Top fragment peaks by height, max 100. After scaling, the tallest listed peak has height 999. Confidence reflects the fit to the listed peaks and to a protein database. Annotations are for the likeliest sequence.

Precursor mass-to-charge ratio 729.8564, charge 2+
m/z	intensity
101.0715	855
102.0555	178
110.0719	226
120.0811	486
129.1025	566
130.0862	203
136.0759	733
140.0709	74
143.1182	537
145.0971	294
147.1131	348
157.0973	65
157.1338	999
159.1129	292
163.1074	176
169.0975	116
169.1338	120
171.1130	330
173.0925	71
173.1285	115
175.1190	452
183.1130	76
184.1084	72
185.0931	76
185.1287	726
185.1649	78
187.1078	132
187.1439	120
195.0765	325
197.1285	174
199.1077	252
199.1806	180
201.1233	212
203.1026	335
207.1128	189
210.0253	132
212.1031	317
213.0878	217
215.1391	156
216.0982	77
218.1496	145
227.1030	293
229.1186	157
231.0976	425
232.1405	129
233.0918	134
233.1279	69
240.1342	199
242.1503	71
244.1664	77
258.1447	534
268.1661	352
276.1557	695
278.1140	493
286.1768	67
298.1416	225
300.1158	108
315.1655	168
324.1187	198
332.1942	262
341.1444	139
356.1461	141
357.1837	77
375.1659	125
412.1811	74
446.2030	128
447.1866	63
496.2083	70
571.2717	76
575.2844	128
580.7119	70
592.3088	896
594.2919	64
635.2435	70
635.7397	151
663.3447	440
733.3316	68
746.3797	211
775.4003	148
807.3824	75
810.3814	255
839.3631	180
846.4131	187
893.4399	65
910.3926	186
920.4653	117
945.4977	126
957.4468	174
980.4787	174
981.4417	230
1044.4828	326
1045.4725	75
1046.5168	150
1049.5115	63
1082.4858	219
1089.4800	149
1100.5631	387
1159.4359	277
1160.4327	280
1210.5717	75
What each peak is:
- y1 +K, 147.1131
- y2 +A, 218.1496
- y3 +N, 332.1942
- y5 +PY, 592.3088
- y6 +A, 663.3447
- y7 +M[Oxidation], 810.3814
- y8 +F, 957.4468
- y9 +S, 1044.4828
- b2 +AL, 185.1287
- b3 +T, 286.1768
- y1-H2O, 129.1025
- y1-NH3, 130.0862
- y2-NH3, 201.1233
- y3-NH3, 315.1655
- y5-NH3, 575.2844
- y7-CH4SO, 746.3797
- y9-CH4SO, 980.4787
- y11-CH4SO, 1210.5717
- b3-H2O, 268.1661
- a2, 157.1338
- int PYN, 375.1659
- int APYN, 446.2030
- imm. E, 102.0555
- imm. F, 120.0811
- imm. Y, 136.0759
Top candidate: ALTESFM[Oxidation]APYNAK (90%)
Formula: C65H99N15O21S | Error: +8.3 ppm | Bonds covered: 10 of 12 | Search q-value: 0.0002 | Protein: NAD(P)-binding domain-containing protein (PANT1444_LOCUS4143, A0A7S0E5F8) | Measured neutral mass: 1457.698 Da | Order taken from the database: A1-L2, P9-Y10

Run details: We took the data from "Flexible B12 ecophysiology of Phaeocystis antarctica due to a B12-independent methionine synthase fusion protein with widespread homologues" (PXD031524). Taxon: Phaeocystis antarctica. The proteins were cleaved with trypsin. The data come from Q Exactive.